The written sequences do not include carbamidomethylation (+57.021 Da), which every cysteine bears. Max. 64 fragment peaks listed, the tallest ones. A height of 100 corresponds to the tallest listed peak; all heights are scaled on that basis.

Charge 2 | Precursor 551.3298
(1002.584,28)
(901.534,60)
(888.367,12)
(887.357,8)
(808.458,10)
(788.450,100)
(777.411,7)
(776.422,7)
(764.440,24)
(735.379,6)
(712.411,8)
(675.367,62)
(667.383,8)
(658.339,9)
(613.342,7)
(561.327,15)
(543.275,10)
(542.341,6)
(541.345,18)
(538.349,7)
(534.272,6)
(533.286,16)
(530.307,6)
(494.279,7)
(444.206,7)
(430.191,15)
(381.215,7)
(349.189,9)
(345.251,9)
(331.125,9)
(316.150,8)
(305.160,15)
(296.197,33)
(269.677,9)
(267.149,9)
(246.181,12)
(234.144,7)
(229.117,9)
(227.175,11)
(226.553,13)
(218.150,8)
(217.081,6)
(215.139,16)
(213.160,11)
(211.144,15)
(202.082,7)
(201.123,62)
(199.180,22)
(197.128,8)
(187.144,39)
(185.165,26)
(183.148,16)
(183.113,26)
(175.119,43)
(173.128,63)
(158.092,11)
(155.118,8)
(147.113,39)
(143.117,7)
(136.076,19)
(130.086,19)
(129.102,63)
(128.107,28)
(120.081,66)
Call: VTILNSEVVK - 0.99
Chemical formula: C49H88N12O16
Theoretical neutral mass: 1100.6441 Da
Matched intensity: 60%
Bonds covered: 8 of 9
Neutral mass: 1100.645 Da
Labelled peaks:
788.450: y7
173.128: a2
129.102: y1-H2O
675.367: y6
201.123: b2
901.534: y8
147.113: y1
187.144: TI-CO internal
296.197: b3-H2O
1002.584: y9
183.113: b2-H2O
199.180: IL-CO internal
130.086: y1-NH3
215.139: TI internal
430.191: NSEV internal
561.327: y5
246.181: y2
227.175: IL internal
331.125: NSE internal
345.251: y3
229.117: EV internal
658.339: y6-NH3
316.150: SEV internal
197.128: TI-H2O internal
202.082: NS internal
444.206: LNSE internal
217.081: SE internal

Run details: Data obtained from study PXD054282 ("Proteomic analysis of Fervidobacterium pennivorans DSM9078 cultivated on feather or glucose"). In terms of species, the sample is from Fervidobacterium pennivorans DSM 9078. Recorded for this sample: strain: DSM 9078; genome: CP003260. Protease for the digest: trypsin. Tandem mass spectra were obtained on Orbitrap Exploris 480.